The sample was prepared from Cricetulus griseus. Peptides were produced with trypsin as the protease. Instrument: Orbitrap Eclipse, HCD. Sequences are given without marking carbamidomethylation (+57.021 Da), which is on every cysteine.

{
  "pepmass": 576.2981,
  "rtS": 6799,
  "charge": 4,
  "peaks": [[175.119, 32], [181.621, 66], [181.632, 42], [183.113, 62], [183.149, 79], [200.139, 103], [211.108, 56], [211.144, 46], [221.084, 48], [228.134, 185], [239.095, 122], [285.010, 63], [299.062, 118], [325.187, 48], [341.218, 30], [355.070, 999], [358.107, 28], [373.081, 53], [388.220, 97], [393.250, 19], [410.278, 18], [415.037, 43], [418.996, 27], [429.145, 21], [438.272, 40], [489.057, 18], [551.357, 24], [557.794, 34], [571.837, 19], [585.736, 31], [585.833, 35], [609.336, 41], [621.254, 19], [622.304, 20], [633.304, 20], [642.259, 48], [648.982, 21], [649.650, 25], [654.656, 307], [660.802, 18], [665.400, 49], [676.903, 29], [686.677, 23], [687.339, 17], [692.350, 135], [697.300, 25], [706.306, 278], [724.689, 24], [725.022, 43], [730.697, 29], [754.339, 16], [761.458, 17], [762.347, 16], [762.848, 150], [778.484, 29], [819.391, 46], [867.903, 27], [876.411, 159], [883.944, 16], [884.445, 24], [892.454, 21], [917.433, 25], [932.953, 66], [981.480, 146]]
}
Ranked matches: {"LNLPINIIGLAPLCENMPSGK with a calcium ion in place of two protons (+37.947 Da) (unlocalised)": "good, 90%"}
Observed mass: 2301.163 Da
Ion assignments: 388.220 [y4]; 633.304 [y6]; 585.736 [y10++]; 621.254 [y11++]; 706.306 [y13++]; 762.848 [y14++]; 819.391 [y15++]; 876.411 [y16++]; 932.953 [y17++]; 981.480 [y18++]; 228.134 [b2]; 341.218 [b3]; 438.272 [b4]; 551.357 [b5]; 665.400 [b6]; 778.484 [b7]; 697.300 [y13-H2O++]; 754.339 [y14-NH3++]; 867.903 [y16-NH3++]; 211.108 [b2-NH3]; 761.458 [b7-NH3]; 200.139 [a2]; 410.278 [a4]; 325.187 [internal-NLP]